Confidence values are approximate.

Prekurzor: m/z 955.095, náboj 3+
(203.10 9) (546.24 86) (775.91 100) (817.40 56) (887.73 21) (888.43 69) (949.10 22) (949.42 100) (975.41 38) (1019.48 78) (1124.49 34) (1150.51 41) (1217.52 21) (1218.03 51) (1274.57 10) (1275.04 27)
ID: TTLNGEGLQHEDGHSHMMAGTIPNC(cam)R [90%]
PTMs: carbamidomethylation on C25; Matched intensity: 82%; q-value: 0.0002; Observed mass: 2862.263 Da; Residues the ladder does not order: L3-N4, G5-E6, G7-Q9, H10-H16, G20-I22, P23-R26
Fragment ions:
y4	546.24
y7	817.40
y8	888.43
y9	1019.48
y10	1150.51
y17^2	975.41
y20^2	1124.49
y22^2	1217.52
y24^3	887.73
b2	203.10
precursor-18^3	949.10
precursor-17^3	949.42
y22^2 13C	1218.03

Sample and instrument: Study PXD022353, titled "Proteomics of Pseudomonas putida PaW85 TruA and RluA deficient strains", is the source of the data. The analysed material came from Pseudomonas putida KT2440. Recorded for this sample: strain: PaW85 (KT2440 isogenic); material: whole cells; genotype: wild type; medium: M9 glucose + casamino acids; time: mid-log phase. Protease for the digest: trypsin. The mass spectrometer used for acquisition was LTQ Orbitrap XL.